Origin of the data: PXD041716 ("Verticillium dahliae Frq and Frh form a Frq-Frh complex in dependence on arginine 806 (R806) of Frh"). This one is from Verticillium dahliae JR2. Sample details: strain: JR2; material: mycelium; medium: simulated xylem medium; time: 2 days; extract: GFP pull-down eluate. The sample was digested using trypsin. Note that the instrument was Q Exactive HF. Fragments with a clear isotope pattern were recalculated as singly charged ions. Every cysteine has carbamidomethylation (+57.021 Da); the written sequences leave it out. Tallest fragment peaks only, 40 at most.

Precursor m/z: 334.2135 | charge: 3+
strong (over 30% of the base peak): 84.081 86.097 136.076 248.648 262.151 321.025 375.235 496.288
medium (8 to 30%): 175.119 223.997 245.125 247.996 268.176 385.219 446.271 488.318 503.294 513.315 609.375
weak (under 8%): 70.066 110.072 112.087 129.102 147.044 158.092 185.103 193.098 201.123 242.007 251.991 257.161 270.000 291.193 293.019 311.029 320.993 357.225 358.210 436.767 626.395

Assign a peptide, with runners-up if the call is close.
  KRIDIISR | very high, 99%

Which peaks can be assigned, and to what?
immonium K-NH3: 84.081
immonium L/I: 86.097
immonium R-NH3: 112.087
y1-NH3+: 158.092
y1+: 175.119
int. IS: 201.123
y2-NH3+: 245.125
b4-NH3++: 248.648
b4++: 257.161
y2+: 262.151
b2-NH3+: 268.176
y3-H2O+: 357.225
y3-NH3+: 358.210
y3+: 375.235
int. RID: 385.219
y7++: 436.767
y4+: 488.318
b4-NH3+: 496.288
b4+: 513.315
b5-NH3+: 609.375
b5+: 626.395

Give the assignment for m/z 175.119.
Assignment for m/z 175.119: y1+, i.e. the last residue (R), charge 1+.

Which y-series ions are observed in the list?
y1, y2, y3, y4 and y7.